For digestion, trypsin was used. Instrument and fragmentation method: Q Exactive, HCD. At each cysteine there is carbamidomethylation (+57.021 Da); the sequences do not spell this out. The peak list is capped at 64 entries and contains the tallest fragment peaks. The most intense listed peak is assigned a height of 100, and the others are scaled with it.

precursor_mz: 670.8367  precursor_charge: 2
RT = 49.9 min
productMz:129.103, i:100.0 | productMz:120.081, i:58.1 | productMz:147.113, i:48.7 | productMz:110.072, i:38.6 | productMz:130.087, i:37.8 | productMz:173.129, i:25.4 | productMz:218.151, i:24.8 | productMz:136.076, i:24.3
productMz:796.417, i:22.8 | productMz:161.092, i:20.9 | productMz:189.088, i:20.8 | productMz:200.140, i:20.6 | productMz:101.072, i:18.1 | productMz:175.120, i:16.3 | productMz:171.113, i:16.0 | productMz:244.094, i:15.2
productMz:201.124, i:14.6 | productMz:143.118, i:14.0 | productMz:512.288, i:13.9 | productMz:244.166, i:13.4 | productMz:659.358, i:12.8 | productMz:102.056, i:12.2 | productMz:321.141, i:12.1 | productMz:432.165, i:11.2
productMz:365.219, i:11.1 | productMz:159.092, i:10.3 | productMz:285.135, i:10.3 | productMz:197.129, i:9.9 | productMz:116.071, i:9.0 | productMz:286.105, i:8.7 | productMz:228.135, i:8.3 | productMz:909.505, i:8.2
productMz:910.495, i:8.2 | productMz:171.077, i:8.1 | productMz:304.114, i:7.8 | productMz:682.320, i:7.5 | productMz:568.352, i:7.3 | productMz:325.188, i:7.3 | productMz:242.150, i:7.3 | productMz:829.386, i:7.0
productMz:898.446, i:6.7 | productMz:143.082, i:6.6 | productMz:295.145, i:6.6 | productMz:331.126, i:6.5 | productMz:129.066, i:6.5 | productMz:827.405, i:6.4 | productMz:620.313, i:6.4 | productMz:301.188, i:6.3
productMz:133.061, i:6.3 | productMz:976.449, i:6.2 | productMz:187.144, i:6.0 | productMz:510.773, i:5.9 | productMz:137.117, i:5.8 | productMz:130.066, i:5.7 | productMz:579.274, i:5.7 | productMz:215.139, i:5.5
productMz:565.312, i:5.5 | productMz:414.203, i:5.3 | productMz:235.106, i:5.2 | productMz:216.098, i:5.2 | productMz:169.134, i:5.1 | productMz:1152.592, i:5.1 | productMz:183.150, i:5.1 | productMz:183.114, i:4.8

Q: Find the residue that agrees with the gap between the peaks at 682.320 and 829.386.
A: The peaks are 147.066 apart, matching phenylalanine (F) with residue mass 147.068.

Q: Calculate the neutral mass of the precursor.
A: 1339.659 Da = 2 × (m/z − 1.00728).

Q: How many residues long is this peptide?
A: Length: 11 residues.

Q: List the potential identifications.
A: TSDQIHFFFAK - secure, 99%

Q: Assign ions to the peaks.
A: 129.10 = y1-18, 120.08 = F immonium, 147.11 = y1, 110.07 = H immonium, 130.09 = y1-17, 218.15 = y2, 796.42 = y6, 161.09 = a2, 189.09 = b2, 200.14 = y2-18, 101.07 = Q immonium, 244.09 = int DQ, 201.12 = y2-17, 512.29 = y4, 659.36 = y5, 365.22 = y3, 285.14 = int HF, 286.11 = b3-18, 909.51 = y7, 171.08 = b2-18, 304.11 = b3, 682.32 = b6, 242.15 = int QI, 829.39 = b7, 295.15 = int FF, 331.13 = int SDQ, 620.31 = y10^2, 976.45 = b8, 510.77 = y8-17^2, 579.27 = int HFFF, 216.10 = int DQ-28, 1152.59 = y9

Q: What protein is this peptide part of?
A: Antithrombin-III (SERPINC1, P01008, Homo sapiens), residues 147 to 157 (not unique: other genes encoding it, 1).